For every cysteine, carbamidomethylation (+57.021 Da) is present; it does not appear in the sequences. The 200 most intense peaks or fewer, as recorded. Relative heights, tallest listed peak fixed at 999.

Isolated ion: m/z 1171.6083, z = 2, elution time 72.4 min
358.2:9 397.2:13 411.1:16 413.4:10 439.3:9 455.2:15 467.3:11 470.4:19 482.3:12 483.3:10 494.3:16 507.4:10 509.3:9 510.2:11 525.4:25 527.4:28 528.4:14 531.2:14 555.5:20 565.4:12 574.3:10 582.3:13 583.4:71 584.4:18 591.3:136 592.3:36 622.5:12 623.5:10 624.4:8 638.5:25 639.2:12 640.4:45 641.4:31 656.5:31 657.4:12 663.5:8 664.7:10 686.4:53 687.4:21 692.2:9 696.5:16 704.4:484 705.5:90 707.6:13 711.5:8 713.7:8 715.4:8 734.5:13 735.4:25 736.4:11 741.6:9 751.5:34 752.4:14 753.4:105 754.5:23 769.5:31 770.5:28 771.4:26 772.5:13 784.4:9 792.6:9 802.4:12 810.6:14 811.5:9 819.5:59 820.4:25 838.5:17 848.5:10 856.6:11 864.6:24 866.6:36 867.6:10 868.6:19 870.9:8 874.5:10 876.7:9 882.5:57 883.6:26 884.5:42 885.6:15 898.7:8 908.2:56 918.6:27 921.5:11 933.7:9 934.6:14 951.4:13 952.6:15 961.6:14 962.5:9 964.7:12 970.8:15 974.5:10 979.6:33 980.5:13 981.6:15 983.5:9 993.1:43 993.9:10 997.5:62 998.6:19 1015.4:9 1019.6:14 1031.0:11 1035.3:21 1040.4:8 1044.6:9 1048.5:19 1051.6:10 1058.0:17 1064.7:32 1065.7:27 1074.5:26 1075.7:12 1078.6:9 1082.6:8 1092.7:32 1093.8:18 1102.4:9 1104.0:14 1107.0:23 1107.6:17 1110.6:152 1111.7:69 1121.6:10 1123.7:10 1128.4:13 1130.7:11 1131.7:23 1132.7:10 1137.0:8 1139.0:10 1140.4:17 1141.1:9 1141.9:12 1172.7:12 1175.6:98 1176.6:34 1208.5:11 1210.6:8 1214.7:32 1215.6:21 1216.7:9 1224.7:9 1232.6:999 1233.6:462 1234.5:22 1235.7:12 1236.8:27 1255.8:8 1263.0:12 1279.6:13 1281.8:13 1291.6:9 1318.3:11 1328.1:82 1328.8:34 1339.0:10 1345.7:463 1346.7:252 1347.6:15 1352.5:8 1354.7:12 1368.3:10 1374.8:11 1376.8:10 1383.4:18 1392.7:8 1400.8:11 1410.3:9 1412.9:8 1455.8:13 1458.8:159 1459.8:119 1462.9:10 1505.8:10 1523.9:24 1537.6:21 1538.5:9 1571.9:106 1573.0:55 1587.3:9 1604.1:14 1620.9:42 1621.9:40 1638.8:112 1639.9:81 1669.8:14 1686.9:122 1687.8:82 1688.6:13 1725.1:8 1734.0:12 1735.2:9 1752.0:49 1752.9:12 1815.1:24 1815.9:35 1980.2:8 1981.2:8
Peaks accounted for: 591.3 y5+ | 704.4 y6+ | 819.5 y7+ | 918.6 y8+ | 1175.6 y10+ | 1232.6 y11+ | 1345.7 y12+ | 1458.8 y13+ | 1571.9 y14+ | 1686.9 y15+ | 1815.1 y16+ | 908.2 y16++ | 993.1 y18++ | 656.5 b6+ | 771.4 b7+ | 884.5 b8+ | 997.5 b9+ | 1110.6 b10+ | 1523.9 b14+ | 1638.8 b15+ | 1752.0 b16+ | 686.4 y6-H2O+ | 1214.7 y11-H2O+ | 638.5 b6-H2O+ | 753.4 b7-H2O+ | 866.6 b8-H2O+ | 979.6 b9-H2O+ | 1092.7 b10-H2O+ | 1620.9 b15-H2O+ | 1236.8 a12+ | 592.3 y5+ 13C | 657.4 b6+ 13C | 705.5 y6+ 13C | 772.5 b7+ 13C | 820.4 y7+ 13C | 867.6 b8-H2O+ 13C | 885.6 b8+ 13C | 998.6 b9+ 13C | 1093.8 b10-H2O+ 13C | 1111.7 b10+ 13C | 1176.6 y10+ 13C | 1233.6 y11+ 13C | 1346.7 y12+ 13C | 1459.8 y13+ 13C | 1573.0 y14+ 13C | 1639.9 b15+ 13C | 1687.8 y15+ 13C | 1752.9 b16+ 13C
Possible sequences:
1. EVEGLKDLLLGPCVDLPMTSR 99%
Modifications: only the fixed ones; Chemical formula: C101H172N26O33S2; Theoretical neutral mass: 2341.2022 Da; Error: -0.0 ppm; Intensity explained: 69%; Bonds covered: 12 of 20; Protein: Rho guanine nucleotide exchange factor 2 (Arhgef2, Q60875); Species: Mus musculus; Neutral mass: 2341.202 Da

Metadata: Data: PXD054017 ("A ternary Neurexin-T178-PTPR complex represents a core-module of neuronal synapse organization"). Species in the dataset: Mus musculus and Rattus norvegicus. Experimental condition: material: brain membrane fraction; genotype: NRX3 knockout; treatment: affinity purification with anti-NRX3; method: Orbitrap Elite, CID top10. Cleaved with trypsin. Dissociation method: CID. Fragment m/z values are accurate only to about 0.5.